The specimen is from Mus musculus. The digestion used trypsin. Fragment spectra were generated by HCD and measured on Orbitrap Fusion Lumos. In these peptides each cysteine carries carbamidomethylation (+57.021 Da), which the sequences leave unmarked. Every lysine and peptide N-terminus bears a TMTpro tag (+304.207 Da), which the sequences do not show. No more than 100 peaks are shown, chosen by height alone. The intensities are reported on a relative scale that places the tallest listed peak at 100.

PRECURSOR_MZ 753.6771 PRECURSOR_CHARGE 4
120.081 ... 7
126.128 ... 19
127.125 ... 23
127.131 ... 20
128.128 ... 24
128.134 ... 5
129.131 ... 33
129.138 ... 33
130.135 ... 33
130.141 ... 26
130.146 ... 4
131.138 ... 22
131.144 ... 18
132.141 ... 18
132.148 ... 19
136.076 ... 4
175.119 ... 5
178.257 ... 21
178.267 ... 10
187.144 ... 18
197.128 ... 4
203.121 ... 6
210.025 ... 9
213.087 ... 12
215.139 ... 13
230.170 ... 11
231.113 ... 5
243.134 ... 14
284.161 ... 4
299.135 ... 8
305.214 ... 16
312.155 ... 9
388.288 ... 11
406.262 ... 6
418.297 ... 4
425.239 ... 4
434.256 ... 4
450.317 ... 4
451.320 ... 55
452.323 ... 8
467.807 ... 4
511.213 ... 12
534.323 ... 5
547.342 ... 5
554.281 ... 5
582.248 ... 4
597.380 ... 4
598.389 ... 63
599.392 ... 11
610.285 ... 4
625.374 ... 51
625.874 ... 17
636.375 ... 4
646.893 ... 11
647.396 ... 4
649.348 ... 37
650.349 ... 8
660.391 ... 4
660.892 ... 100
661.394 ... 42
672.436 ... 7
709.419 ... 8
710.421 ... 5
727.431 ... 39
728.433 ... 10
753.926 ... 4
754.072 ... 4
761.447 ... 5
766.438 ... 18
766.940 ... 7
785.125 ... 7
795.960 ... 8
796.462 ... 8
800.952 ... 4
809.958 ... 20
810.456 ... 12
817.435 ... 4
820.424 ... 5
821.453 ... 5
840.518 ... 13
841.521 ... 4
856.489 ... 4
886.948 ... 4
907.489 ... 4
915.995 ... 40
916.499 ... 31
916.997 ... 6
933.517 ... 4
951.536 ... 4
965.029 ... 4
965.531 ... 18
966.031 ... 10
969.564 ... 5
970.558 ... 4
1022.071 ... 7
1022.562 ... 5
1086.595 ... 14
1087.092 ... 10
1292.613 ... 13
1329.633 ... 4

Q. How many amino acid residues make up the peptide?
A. The peptide is 19 residues long.

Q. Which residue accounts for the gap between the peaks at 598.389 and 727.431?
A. Gap: 129.042 | Match: glutamate (E) | Residue mass: 129.043

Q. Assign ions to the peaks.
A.
m/z 120.081: immonium F
m/z 126.128: reporter ion
m/z 127.125: reporter ion
m/z 127.131: reporter ion
m/z 128.128: reporter ion
m/z 128.134: reporter ion
m/z 129.131: reporter ion
m/z 129.138: reporter ion
m/z 130.135: reporter ion
m/z 130.141: reporter ion
m/z 130.146: reporter ion
m/z 131.138: reporter ion
m/z 131.144: reporter ion
m/z 132.141: reporter ion
m/z 132.148: reporter ion
m/z 213.087: DP internal
m/z 215.139: LE-CO internal
m/z 243.134: LE internal
m/z 299.135: PNS internal
m/z 305.214: whole tag
m/z 312.155: PDV internal
m/z 406.262: b1
m/z 425.239: PDVL internal
m/z 451.320: y1
m/z 452.323: y1+i
m/z 511.213: PNSPD internal
m/z 534.323: b2
m/z 554.281: PDVLE internal
m/z 598.389: y2
m/z 599.392: y2+i
m/z 610.285: PNSPDV internal
m/z 625.374: b6(2+)
m/z 625.874: b6(2+)+i
m/z 649.348: b3
m/z 650.349: b3+i
m/z 660.892: b7(2+)
m/z 661.394: b7(2+)+i
m/z 672.436: PAKA internal
m/z 709.419: b8(2+)
m/z 727.431: y3
m/z 728.433: y3+i
m/z 766.438: b9(2+)
m/z 766.940: b9(2+)+i
m/z 800.952: b10-H2O(2+)
m/z 809.958: b10(2+)
m/z 810.456: b10(2+)+i
m/z 817.435: b5
m/z 840.518: y4
m/z 841.521: y4+i
m/z 907.489: b12-NH3(2+)
m/z 915.995: b12(2+)
m/z 916.499: b12(2+)+i
m/z 916.997: b12(2+)+2i
m/z 965.531: b13(2+)
m/z 966.031: b13(2+)+i
m/z 969.564: y5
m/z 1022.071: b14(2+)
m/z 1086.595: b15(2+)
m/z 1087.092: b15(2+)+i

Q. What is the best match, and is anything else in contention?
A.
#1 TQDPAKAPNSPDVLEIEFK | 99%

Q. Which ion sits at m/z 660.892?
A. m/z 660.892 is due to b7(2+), that is, the first 7 residues (TQDPAKA), charge 2+.